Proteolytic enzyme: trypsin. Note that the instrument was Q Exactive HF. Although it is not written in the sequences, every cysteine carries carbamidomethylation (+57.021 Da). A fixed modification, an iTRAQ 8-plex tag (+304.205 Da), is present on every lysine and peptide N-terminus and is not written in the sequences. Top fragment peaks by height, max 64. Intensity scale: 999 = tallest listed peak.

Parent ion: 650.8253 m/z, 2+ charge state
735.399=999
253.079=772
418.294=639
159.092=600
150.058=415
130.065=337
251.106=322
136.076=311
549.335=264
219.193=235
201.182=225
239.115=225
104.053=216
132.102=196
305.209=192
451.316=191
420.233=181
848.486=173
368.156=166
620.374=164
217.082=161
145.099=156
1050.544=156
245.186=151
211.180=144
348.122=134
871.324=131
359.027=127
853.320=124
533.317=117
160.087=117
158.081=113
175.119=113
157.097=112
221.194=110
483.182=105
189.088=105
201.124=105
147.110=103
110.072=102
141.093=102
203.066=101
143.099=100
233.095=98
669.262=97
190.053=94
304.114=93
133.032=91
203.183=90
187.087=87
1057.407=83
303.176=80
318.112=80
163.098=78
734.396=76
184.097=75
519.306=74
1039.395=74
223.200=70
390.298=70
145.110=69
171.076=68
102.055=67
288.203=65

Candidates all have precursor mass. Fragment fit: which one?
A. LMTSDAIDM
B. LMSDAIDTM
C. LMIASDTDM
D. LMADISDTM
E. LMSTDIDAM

Answer: D

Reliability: secure, 99%
Ion assignments: 735.399 b4; 418.294 b1; 150.058 y1; 251.106 y2; 549.335 b2; 104.053 immonium M; 848.486 b5; 620.374 b3; 1050.544 b7; 348.122 y3-H2O; 233.095 y2-H2O; 304.114 int SDT; 318.112 int MAD; 390.298 a1